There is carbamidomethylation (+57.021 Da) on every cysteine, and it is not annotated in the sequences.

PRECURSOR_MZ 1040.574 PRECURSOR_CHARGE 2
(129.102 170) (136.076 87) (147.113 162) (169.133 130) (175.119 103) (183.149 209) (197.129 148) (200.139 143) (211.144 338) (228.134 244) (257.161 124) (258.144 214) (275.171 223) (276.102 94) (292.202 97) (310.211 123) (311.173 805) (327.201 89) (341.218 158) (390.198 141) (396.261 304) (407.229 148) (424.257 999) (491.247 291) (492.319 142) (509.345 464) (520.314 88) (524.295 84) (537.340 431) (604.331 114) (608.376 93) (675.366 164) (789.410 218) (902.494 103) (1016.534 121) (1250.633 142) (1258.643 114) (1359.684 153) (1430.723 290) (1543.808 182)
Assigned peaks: 424.257 b4+, 311.173 int. PVN, 509.345 a5+, 537.340 b5+, 211.144 b2+, 396.261 a4+, 491.247 y4+, 1430.723 y13+, 228.134 int. NI, 275.171 y2+, 789.410 y7+, 258.144 y2-NH3+, 183.149 a2+, 1543.808 y14+, 129.102 y1-H2O+, 675.366 y6+, 147.113 y1+, 341.218 int. NII, 1359.684 y12+, 197.129 int. PV, 407.229 b4-NH3+, 200.139 int. NI-CO, 390.198 y3+, 169.133 int. PV-CO, 257.161 y2-H2O+, 310.211 b3+, 1016.534 y9+, 1258.643 y11+, 604.331 y5+, 902.494 y8+, 292.202 b3-H2O+, 608.376 int. PVNIIA, 327.201 int. VNI, 520.314 b5-NH3+
Top candidate: LPVNIIATNQNLNALTDQK (very strong)
Mods: none
Matched intensity: 92%
Backbone bonds with an ion: 16 of 18
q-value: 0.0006
Order taken from the database: L1-P2, N9-Q10

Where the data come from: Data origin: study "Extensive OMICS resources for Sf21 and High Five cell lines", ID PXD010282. Species in the dataset: Spodoptera frugiperda and Trichoplusia ni. Digestion protease: trypsin. Peaks come from MaxQuant's processed lists, in which most multiply charged fragments are given as 1+.